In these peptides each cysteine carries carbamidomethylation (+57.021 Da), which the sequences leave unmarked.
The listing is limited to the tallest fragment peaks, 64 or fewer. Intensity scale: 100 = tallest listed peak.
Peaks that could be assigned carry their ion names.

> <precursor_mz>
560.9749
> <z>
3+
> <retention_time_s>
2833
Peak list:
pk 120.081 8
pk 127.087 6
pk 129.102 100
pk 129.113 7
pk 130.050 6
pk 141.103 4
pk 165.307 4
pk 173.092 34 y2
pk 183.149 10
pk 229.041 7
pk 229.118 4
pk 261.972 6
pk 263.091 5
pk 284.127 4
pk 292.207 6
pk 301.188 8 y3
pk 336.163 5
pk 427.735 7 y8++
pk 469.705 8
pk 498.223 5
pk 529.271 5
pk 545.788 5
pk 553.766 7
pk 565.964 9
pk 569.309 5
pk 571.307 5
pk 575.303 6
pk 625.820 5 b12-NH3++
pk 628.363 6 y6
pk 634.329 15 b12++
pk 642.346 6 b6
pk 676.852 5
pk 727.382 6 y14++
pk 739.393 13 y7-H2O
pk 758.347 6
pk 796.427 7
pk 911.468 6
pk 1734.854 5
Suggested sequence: KVEGDLKGPEVDIKGP [tentative, 50%]; or KVEGDLKGPEVDLKGP [tentative, 50%]
Leucine and isoleucine cannot be told apart here.
Observed mass: 1679.903 Da

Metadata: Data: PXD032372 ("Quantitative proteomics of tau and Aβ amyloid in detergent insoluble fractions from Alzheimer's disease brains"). Sample origin: Homo sapiens. Sample details: material: frontal cortex; clinical group: Alzheimer's disease. The digesting enzyme was Lys-N. These are HCD spectra acquired on Orbitrap Eclipse.